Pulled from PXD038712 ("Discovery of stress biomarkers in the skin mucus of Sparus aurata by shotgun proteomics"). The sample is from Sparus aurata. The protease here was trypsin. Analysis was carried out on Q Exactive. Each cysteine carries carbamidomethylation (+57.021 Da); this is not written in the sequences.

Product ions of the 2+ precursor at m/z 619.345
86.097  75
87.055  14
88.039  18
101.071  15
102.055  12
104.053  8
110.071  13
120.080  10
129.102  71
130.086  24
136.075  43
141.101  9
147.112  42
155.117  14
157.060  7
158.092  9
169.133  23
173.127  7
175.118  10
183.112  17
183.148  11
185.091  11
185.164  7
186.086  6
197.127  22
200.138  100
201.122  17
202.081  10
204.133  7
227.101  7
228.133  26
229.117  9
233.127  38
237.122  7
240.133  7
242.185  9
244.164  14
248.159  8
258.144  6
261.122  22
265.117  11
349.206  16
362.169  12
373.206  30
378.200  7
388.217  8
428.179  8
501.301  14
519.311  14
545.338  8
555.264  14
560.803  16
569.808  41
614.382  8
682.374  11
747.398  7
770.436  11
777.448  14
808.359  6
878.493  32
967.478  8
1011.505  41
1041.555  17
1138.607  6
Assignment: VPYTYLKPEK (confidence 99%)
Modified residues: none
Monoisotopic mass: 1236.6754 Da
Intensity explained: 46%
Backbone bonds with an ion: 8 of 9
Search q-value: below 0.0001
Precursor neutral mass: 1236.675 Da
Peak identities: [(147.11, "y1 +K"), (373.21, "y3 +PE"), (501.30, "y4 +K"), (614.38, "y5 +L"), (777.45, "y6 +Y"), (878.49, "y7 +T"), (1041.56, "y8 +Y"), (1138.61, "y9 +P"), (569.81, "y9++"), (197.13, "b2 +VP"), (129.10, "y1-H2O"), (130.09, "y1-NH3"), (258.14, "y2-H2O"), (560.80, "y9-H2O++"), (169.13, "a2"), (362.17, "int PYT"), (378.20, "int TYL"), (428.18, "int YTY"), (86.10, "Imm-L/I"), (102.06, "Imm-E"), (136.08, "Imm-Y")]
Probable second peptide in the scan: NISNQYGITTK, charge 2, m/z 619.82; its peaks: b2 228.13, y2 248.16, y3 349.21, y5 519.31, y6 682.37, y9 1011.51